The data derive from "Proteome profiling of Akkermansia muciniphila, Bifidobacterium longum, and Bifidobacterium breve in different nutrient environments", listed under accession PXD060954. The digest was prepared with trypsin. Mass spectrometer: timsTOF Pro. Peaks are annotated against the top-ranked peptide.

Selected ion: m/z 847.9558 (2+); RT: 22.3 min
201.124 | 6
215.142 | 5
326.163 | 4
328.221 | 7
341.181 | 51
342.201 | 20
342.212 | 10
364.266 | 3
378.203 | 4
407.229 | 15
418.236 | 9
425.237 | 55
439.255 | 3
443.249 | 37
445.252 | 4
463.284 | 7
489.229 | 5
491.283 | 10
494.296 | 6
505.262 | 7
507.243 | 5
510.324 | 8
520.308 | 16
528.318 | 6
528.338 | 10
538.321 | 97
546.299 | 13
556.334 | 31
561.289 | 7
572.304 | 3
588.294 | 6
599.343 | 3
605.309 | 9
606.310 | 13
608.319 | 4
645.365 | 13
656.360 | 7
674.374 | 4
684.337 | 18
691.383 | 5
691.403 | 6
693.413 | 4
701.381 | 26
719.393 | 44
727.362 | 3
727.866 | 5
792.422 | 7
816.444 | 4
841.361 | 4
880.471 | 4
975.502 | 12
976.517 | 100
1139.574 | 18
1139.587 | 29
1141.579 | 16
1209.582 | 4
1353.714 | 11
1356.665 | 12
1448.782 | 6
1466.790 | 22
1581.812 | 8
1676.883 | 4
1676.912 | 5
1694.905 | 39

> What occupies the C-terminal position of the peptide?
Arginine [R].

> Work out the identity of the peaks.
201.124 [a2], 328.221 [internal-LTI], 342.201 [b3], 378.203 [internal-TIY], 418.236 [y4], 425.237 [b4-H2O], 443.249 [b4], 491.283 [internal-LTIY], 528.338 [a5], 538.321 [b5-H2O], 546.299 [y5], 556.334 [b5], 561.289 [y10-H2O^2+], 645.365 [y6], 691.403 [a6], 701.381 [b6-H2O], 719.393 [b6], 792.422 [y7], 816.444 [b7], 976.517 [y9], 1139.587 [y10], 1353.714 [y12], 1448.782 [y13-H2O], 1466.790 [y13], 1694.905 [p]

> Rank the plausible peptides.
  EVLTIYPSFVQVGSR | 0.99

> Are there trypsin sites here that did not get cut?
There are none.